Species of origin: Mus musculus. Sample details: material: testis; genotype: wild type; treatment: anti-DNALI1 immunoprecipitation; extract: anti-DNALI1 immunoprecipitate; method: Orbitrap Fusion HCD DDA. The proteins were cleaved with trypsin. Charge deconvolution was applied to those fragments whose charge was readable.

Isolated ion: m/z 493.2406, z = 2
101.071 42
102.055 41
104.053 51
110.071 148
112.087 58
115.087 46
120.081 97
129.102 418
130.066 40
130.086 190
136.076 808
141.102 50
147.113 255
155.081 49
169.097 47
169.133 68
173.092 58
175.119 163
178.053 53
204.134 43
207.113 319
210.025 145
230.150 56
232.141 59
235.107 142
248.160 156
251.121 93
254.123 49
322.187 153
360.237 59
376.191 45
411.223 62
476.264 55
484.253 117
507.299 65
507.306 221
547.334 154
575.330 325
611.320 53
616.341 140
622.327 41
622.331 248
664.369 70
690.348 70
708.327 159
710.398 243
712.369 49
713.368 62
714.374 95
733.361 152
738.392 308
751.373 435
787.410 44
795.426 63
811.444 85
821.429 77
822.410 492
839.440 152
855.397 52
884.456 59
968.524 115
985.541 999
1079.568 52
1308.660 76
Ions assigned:
* 175.119 = y1
* 232.141 = y2
* 360.237 = y3
* 507.306 = y4
* 622.331 = y5
* 751.373 = y6
* 376.191 = y6^2+
* 822.410 = y7
* 235.107 = b2
* 733.361 = y6-18
* 207.113 = a2
* 102.055 = imm. E
* 112.087 = imm. R-17
* 120.081 = imm. F
* 136.076 = imm. Y
Candidate peptides: {"YAEDFKGR": "secure"}
Mods: none; Chemical formula: C44H64N12O14; Monoisotopic mass: 984.4665 Da; Matched intensity: 36%; Cleavages seen: 7 of 7; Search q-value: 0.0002; From protein: Immunoglobulin heavy variable 9-4 (Ighv9-4, A0A0A6YWH6); Protein positions: 79-86; Taxon: Mus musculus; Observed mass: 984.467 Da